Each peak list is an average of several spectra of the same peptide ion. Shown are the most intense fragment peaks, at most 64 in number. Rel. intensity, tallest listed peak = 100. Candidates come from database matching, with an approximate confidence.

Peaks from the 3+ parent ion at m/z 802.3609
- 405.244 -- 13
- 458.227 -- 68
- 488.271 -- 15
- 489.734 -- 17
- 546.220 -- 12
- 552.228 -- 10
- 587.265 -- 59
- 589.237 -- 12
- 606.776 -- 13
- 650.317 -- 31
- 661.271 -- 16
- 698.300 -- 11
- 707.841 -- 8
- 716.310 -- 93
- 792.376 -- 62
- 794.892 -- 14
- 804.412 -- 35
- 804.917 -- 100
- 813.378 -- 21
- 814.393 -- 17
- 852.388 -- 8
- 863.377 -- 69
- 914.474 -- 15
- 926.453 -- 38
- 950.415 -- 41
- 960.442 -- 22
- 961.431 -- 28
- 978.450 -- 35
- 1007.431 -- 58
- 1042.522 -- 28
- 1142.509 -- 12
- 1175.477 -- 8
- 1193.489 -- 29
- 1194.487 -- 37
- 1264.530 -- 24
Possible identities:
- VLGYSSNAWYAGEGSFEEPEGR	fairly confident, 90%
Mods: none | Residues the ladder does not order: V1-A8, G12-E13, P19-R22
Interpreted peaks: 458.23 -> y4; 587.27 -> y5; 716.31 -> y6; 863.38 -> y7; 950.42 -> y8; 1007.43 -> y9; 1193.49 -> y11; 1264.53 -> y12; 792.38 -> b8; 978.45 -> b9; 698.30 -> y6-H2O; 1175.48 -> y11-H2O; 960.44 -> b9-H2O; 961.43 -> b9-NH3; 1194.49 -> y11 isotope

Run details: Taxonomy: Zea mays. Frag. method: CID.